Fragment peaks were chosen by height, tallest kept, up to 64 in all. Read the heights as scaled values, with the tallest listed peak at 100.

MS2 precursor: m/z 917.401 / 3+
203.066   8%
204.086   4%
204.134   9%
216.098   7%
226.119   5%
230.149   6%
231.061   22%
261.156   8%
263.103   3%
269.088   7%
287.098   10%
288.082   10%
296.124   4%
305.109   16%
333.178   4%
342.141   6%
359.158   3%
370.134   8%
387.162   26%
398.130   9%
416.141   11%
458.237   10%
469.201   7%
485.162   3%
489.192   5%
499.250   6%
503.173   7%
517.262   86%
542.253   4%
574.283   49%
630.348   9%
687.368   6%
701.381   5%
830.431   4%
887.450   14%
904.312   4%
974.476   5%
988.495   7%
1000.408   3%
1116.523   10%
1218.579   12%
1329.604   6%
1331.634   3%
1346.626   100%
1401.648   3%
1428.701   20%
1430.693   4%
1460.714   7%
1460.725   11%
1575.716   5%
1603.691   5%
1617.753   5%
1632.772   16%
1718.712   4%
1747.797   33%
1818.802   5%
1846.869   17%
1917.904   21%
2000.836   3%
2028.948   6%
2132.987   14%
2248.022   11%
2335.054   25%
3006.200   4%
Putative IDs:
1. DDGQSDSQAVDGDGK(+57.02)TEASEALPSEGK - fair, 65%
2. DDGQSDSQAVDGD(+57.02)GKTEASEALPSEGK - speculative, 5%
3. anything else - speculative, 30%
The site of the modification is ambiguous.
Fragment ions (first sequence):
203.066   8% <a2>
204.086   4% <n/a>
204.134   9% <y2>
216.098   7% <int(QS)>
226.119   5% <n/a>
230.149   6% <n/a>
231.061   22% <b2>
261.156   8% <n/a>
263.103   3% <n/a>
269.088   7% <n/a>
287.098   10% <n/a>
288.082   10% <b3>
296.124   4% <n/a>
305.109   16% <n/a>
333.178   4% <y3>
342.141   6% <n/a>
359.158   3% <int(ASEA)>
370.134   8% <n/a>
387.162   26% <n/a>
398.130   9% <b4-H2O>
416.141   11% <b4>
458.237   10% <n/a>
469.201   7% <n/a>
485.162   3% <b5-H2O>
489.192   5% <n/a>
499.250   6% <y5-H2O>
503.173   7% <b5>
517.262   86% <y5>
542.253   4% <n/a>
574.283   49% <n/a>
630.348   9% <y6>
687.368   6% <n/a>
701.381   5% <y7>
830.431   4% <y8>
887.450   14% <n/a>
904.312   4% <n/a>
974.476   5% <n/a>
988.495   7% <y10>
1000.408   3% <n/a>
1116.523   10% <n/a>
1218.579   12% <y12>
1329.604   6% <n/a>
1331.634   3% <n/a>
1346.626   100% <n/a>
1401.648   3% <n/a>
1428.701   20% <n/a>
1430.693   4% <n/a>
1460.714   7% <n/a>
1460.725   11% <y14>
1575.716   5% <n/a>
1603.691   5% <n/a>
1617.753   5% <n/a>
1632.772   16% <y16>
1718.712   4% <n/a>
1747.797   33% <y17>
1818.802   5% <n/a>
1846.869   17% <y18>
1917.904   21% <y19>
2000.836   3% <n/a>
2028.948   6% <y20-NH3>
2132.987   14% <y21>
2248.022   11% <y22>
2335.054   25% <y23>
3006.200   4% <n/a>

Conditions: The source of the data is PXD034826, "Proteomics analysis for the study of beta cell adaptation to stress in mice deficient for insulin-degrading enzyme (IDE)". Material from Mus musculus was analysed. Protease: trypsin. Acquired on timsTOF. Fragments with a clear isotope pattern were recalculated as singly charged ions.